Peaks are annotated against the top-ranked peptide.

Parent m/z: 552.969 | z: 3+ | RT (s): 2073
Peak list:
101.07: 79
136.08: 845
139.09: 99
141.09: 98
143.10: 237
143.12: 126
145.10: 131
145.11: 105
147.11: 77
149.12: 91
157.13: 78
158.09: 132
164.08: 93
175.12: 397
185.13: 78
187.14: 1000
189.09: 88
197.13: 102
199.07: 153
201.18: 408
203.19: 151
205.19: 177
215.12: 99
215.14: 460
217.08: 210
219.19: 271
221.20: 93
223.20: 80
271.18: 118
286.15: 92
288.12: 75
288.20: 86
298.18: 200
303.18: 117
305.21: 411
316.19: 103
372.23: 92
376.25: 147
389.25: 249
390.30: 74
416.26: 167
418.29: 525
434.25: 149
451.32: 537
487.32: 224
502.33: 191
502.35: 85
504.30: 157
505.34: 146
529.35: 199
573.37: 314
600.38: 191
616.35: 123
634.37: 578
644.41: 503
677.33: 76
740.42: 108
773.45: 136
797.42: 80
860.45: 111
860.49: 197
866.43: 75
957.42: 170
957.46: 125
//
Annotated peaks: 175.12 -> y1 | 288.20 -> y2 | 389.25 -> y3 | 502.33 -> y4 | 573.37 -> y5 | 644.41 -> y6 | 773.45 -> y7 | 860.49 -> y8 | 418.29 -> b1 | 505.34 -> b2 | 634.37 -> b3 | 797.42 -> b4 | 158.09 -> y1-NH3 | 271.18 -> y2-NH3 | 372.23 -> y3-NH3 | 487.32 -> b2-H2O | 616.35 -> b3-H2O | 390.30 -> a1 | 288.12 -> internal SEA | 136.08 -> immonium Y | 305.21 -> tag ion
Best hit: [iTRAQ8plex]-ISEYSEAAITIR 0.99
Formula: C66[13C]7H121N18[15N]O24
Calculated monoisotopic mass: 1655.9037 Da
Share of listed intensity explained: 43%
Source protein: Probable ATP-dependent RNA helicase DDX46 (DDX46, A0ABI7ZQW6)
Organism: Felis catus
Precursor neutral mass: 1655.885 Da
Order not shown by the fragments: none

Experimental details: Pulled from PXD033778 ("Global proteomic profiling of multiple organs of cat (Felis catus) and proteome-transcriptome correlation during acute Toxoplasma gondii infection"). The material is from Felis catus. Sample conditions: time: 7 days post-infection. The digest was prepared with trypsin. Recorded on TripleTOF 5600.